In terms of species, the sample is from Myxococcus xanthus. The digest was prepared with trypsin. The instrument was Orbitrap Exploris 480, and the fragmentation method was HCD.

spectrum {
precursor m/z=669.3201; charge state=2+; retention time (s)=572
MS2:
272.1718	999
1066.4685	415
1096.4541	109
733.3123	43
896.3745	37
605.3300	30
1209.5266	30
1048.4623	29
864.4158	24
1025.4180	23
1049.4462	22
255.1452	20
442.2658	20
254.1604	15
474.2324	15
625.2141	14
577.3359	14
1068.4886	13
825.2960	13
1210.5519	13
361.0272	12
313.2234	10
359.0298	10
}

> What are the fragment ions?
y2-H2O 254.1604
y2-NH3 255.1452
y2 272.1718
b3 313.2234
b4 442.2658
y4 474.2324
a5 577.3359
b5 605.3300
y7 733.3123
b8 864.4158
y8 896.3745
y9 1025.4180
b10-H2O 1048.4623
b10-NH3 1049.4462
b10 1066.4685
y10 1096.4541

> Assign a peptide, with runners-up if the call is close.
KIAEYGSDSDPR, probability 99%

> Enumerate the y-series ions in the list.
y2, y4, y7, y8, y9 and y10.

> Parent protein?
Serine protein kinase (BHS09_29135, A0AAE6G501), residues 273 to 284; number of other genes with the same peptide: 1.

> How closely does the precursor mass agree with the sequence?
m/z calculated: 669.3202. Resulting error: -0.2 ppm.

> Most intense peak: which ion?
The ion at m/z 272.1718 is y2, corresponding to the last 2 residues (PR), charge 1+.